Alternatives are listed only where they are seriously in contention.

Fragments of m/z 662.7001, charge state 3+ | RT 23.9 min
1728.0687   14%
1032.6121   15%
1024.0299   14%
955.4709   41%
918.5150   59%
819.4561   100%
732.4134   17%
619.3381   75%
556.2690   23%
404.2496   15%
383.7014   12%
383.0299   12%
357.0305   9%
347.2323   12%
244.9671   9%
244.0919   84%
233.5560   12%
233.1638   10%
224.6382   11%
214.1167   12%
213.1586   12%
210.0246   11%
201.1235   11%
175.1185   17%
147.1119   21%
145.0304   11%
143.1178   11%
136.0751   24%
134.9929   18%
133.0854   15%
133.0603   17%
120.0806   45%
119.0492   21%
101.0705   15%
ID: DQVNVISQALVSLSQGSLK [99%]
Molecular formula: C85H148N24O30; Calculated mass: 1985.0793 Da; Intensity explained: 62%; Cleavages seen: 10 of 18; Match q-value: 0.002; Taxon: Dictyostelium discoideum; Measured neutral mass: 1985.078 Da; Order not fixed by the main ion series: D1-Q2, V3-V5, I6-A9, S14-Q15, S17-L18
Fragment matches:
* 101.0705 = immonium Q
* 147.1119 = y1
* 201.1235 = internal IS
* 213.1586 = internal VI
* 214.1167 = internal VN
* 244.0919 = b2
* 347.2323 = y3
* 404.2496 = y4
* 556.2690 = b5
* 619.3381 = y6
* 732.4134 = y7
* 819.4561 = y8
* 918.5150 = y9
* 955.4709 = b9

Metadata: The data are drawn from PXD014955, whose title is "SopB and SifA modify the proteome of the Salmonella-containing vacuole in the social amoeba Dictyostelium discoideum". The study's record names Dictyostelium discoideum and Salmonella enterica subsp. enterica serovar Typhimurium str. 14028S. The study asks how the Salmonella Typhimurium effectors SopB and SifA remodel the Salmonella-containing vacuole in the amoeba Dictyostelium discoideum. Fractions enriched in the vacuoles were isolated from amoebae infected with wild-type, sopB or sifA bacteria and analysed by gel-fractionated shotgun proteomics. Proteins were digested with trypsin. Instrument used: Q Exactive. Fragmentation used: HCD.